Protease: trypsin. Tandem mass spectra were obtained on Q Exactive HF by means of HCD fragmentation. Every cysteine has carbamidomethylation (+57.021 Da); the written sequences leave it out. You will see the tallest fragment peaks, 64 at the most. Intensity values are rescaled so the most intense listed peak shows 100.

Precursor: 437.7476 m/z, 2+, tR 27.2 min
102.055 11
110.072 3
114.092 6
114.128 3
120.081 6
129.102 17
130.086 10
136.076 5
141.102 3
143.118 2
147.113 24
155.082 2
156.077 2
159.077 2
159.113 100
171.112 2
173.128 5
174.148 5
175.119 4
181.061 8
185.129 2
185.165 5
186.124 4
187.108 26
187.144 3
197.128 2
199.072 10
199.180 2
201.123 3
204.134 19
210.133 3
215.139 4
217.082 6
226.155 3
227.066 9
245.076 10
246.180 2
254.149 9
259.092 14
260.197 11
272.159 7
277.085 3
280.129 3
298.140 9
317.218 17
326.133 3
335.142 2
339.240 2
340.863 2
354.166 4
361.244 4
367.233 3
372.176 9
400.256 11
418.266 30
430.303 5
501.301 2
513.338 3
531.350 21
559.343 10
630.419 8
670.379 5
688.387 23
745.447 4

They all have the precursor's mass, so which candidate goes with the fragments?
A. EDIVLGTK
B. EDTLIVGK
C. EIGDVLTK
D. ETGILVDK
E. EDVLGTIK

Which one? E, EDVLGTIK.

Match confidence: 99%
Fragment matches: y1 at 147.113, y2 at 260.197, y3 at 361.244, y4 at 418.266, y5 at 531.350, y6 at 630.419, y7 at 745.447, b2 at 245.076, y1-H2O at 129.102, y1-NH3 at 130.086, y4-H2O at 400.256, y4-NH3^2+ at 201.123, y5-H2O at 513.338, b2-H2O at 227.066, b3-H2O at 326.133, a1 at 102.055, a2 at 217.082, int. LGT-H2O at 254.149, int. LGT at 272.159